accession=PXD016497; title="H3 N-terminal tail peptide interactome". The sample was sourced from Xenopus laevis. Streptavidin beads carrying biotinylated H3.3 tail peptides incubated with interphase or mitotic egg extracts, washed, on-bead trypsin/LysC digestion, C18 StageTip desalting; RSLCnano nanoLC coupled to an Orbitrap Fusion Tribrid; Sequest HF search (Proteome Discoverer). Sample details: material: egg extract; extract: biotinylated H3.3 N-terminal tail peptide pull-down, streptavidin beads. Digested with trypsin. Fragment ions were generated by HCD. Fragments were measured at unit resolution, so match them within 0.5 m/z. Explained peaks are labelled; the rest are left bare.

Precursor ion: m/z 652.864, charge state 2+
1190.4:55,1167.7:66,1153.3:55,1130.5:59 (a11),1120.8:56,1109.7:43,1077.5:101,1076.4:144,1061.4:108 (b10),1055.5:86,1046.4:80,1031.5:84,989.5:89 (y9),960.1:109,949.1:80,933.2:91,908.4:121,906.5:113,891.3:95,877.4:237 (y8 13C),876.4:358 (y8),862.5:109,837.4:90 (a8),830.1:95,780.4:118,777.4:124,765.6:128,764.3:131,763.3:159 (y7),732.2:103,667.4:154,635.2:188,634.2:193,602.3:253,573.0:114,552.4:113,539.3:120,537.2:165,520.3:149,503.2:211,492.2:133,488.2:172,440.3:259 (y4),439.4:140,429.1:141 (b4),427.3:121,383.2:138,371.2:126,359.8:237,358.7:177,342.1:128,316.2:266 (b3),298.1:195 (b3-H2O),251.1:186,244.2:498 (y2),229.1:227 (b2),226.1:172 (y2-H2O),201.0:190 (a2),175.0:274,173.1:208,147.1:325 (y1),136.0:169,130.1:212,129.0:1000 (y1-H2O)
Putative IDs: {"LDSILEGHPVPK": 0.99}
Elemental formula: C59H97N15O18 | Monoisotopic mass: 1303.7136 Da | Explained intensity: 41% | Bond coverage: 7 of 11